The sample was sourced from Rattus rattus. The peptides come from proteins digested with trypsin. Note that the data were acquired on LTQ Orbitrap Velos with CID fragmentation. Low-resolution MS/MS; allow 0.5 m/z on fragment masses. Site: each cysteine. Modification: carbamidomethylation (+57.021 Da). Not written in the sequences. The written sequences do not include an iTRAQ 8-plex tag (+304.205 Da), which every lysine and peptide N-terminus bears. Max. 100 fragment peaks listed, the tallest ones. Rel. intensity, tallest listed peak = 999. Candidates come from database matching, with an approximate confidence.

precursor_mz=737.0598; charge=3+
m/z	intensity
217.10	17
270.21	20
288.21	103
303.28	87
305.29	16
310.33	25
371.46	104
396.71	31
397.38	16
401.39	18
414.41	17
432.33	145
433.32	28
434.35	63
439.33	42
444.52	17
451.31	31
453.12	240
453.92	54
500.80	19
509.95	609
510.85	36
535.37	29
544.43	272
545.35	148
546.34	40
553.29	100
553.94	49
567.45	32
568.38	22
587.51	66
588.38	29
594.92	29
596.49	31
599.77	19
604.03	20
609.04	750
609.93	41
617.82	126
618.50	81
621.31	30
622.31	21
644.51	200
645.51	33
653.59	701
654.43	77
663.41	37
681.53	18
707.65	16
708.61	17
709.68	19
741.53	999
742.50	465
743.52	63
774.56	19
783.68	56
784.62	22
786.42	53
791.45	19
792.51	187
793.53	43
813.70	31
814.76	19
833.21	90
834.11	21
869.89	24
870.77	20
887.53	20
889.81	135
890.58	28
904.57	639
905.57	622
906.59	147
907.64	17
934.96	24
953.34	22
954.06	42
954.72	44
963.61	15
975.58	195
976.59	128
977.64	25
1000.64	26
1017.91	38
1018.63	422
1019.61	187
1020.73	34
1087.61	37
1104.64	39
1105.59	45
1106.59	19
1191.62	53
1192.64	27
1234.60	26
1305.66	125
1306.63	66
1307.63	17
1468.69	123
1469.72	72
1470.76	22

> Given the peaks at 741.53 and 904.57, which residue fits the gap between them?
The difference is 163.04, which corresponds to tyrosine (Y), residue mass 163.06.

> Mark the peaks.
y6 741.53, b8-H2O^2+ 609.04, b9^2+ 653.59, y7 904.57, b6^2+ 509.95, y6 isotope 742.50, b6 1018.63, y7^2+ 453.12, y8 975.58, b4 792.51, b6 isotope 1019.61, y4 545.35, y3 432.33, b13^2+ 889.81, y8 isotope 976.59, b8^2+ 617.82, b9 1305.66, b10 1468.69, y6^2+ 371.46, b12^2+ 833.21, y2 303.28, b10 isotope 1469.72, b9 isotope 1306.63, b1 434.35, y10 1191.62, b7 1105.59, b4 isotope 793.53, b14^2+ 954.06, y4 isotope 546.34, y9 1104.64, b3 663.41, y10^2+ 596.49, b2 535.37, y3 isotope 433.32, y10 isotope 1192.64, b6-H2O 1000.64, b8 1234.60, b7 isotope 1106.59

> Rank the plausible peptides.
ETQELLSEAYPVLEQR
Reliability: 99%

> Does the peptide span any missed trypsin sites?
It has none.

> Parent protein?
Vezatin (Vezt, Q5XI52, Rattus norvegicus), residues 463 to 478.

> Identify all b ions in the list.
b1, b2, b3, b4, b6, b7, b8, b9, b10, b12, b13 and b14.

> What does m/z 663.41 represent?
m/z 663.41 is assigned as b3, that is, the first 3 residues (ETQ), charge 1+.